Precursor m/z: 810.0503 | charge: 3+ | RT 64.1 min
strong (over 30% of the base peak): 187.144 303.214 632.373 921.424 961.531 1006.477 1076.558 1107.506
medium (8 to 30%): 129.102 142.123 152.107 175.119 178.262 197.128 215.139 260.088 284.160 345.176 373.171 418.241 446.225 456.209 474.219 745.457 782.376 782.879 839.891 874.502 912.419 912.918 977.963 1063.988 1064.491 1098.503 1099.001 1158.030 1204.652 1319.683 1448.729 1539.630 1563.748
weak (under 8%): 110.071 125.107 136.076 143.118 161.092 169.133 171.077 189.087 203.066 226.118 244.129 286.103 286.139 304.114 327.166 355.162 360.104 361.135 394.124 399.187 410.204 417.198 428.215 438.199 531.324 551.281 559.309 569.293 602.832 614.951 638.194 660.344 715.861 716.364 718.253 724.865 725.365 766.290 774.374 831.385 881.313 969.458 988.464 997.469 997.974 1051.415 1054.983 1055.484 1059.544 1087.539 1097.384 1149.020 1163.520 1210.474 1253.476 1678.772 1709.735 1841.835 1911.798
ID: LTSDGIYDDEDKDSEITIDKR
Est. probability: 0.99
Modifications: none; Calculated monoisotopic mass: 2427.1289 Da; Error: +0.1 ppm; Bonds covered: 20 of 20; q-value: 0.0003; Protein match: Meiotic activator RIM4 (RIM4, P38741); Protein's organism: Saccharomyces cerevisiae; Observed mass: 2427.129 Da; Order not fixed by the main ion series: none
Matched peaks: imm Y at 136.076, internal TS-28 at 161.092, internal TS-18 at 171.077, y1 at 175.119, a2 at 187.144, internal TS at 189.087, b2-18 at 197.128, internal SD at 203.066, b2 at 215.139, internal DK at 244.129, internal SDG at 260.088, b3-18 at 284.160, internal TSD-18 at 286.103, internal DGI at 286.139, y2 at 303.214, internal TSD at 304.114, internal EDK-18 at 355.162, internal DDE at 360.104, internal TSDG at 361.135, internal EDK at 373.171, internal YDD at 394.124, b4-18 at 399.187, b4 at 417.198, y3 at 418.241, a5 at 446.225, b5-18 at 456.209, b5 at 474.219, y4 at 531.324, b6-18 at 569.293, y10^2+ at 602.832, y5 at 632.373, y11^2+ at 660.344, y12-18^2+ at 715.861, y12-18^2+ iso1 at 716.364, y12^2+ at 724.865, y12^2+ iso1 at 725.365, y6 at 745.457, y13^2+ at 782.376, y13^2+ iso1 at 782.879, y14-17^2+ at 831.385, y14^2+ at 839.891, y7 at 874.502, y15-18^2+ at 912.419, y15-17^2+ at 912.918, y15^2+ at 921.424, y8 at 961.531, y16-17^2+ at 969.458, y16^2+ at 977.963, y17-18^2+ at 997.469, y17-18^2+ iso1 at 997.974, y17^2+ at 1006.477, y18-18^2+ at 1054.983, y18-17^2+ at 1055.484, y18^2+ at 1063.988, y18^2+ iso1 at 1064.491, y9 at 1076.558, y19-18^2+ at 1098.503, y19-17^2+ at 1099.001, y19^2+ at 1107.506, y20-18^2+ at 1149.020, y20^2+ at 1158.030, y10 at 1204.652, y11 at 1319.683, y12 at 1448.729, y13 at 1563.748, y14 at 1678.772, y15 at 1841.835

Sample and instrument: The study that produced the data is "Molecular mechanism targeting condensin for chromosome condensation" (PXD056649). Species of origin: Saccharomyces cerevisiae. Recorded for this sample: material: recombinant full-length Sgo1 with condensin holo-complex; treatment: BS3 crosslinking; extract: gel band, GluC then trypsin digest. Enzyme used for proteolysis: trypsin. Instrument of acquisition: Orbitrap Fusion Lumos.